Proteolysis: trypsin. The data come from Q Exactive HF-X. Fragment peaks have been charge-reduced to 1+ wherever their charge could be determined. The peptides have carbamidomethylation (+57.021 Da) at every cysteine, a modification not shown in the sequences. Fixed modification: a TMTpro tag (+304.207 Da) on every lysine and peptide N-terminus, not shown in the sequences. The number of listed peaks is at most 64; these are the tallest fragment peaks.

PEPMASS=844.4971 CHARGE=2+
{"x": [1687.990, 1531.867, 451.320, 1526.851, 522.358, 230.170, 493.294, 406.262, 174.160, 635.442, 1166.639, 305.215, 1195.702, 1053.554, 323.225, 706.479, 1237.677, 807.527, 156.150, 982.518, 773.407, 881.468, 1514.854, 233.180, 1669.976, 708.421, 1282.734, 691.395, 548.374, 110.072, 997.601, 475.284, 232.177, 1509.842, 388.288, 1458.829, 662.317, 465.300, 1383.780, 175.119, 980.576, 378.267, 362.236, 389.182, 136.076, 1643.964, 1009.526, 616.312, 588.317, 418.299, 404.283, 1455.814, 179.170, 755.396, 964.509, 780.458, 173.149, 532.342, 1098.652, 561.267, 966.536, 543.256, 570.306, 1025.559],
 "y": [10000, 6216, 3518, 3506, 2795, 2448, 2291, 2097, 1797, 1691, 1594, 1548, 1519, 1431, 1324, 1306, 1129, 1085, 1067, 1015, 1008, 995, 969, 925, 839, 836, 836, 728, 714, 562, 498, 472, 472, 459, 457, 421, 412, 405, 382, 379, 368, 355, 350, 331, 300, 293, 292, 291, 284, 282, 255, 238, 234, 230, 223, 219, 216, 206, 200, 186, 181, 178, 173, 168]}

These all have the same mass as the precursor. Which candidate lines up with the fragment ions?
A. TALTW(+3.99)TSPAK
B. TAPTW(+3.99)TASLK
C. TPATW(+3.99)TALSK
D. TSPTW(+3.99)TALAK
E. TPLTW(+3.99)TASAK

The peptide is TSPTW(+3.99)TALAK (D). b and y ions matched in the spectrum: 6 for A, 5 for B, 5 for C, 17 for D and 6 for E.

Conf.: 90%
Fragment annotation: 451.320 y1; 522.358 y2; 635.442 y3; 706.479 y4; 807.527 y5; 997.601 y6; 1098.652 y7; 1195.702 y8; 1282.734 y9; 406.262 b1; 493.294 b2; 691.395 b4; 881.468 b5; 982.518 b6; 1053.554 b7; 1166.639 b8; 1237.677 b9; 980.576 y6-NH3; 475.284 b2-H2O; 964.509 b6-H2O; 378.267 a1; 465.300 a2; 1025.559 a7; 1687.990 precursor; 389.182 internal-PTW(+3.99); 561.267 internal-PTW(+3.99)TA; 305.215 intact tag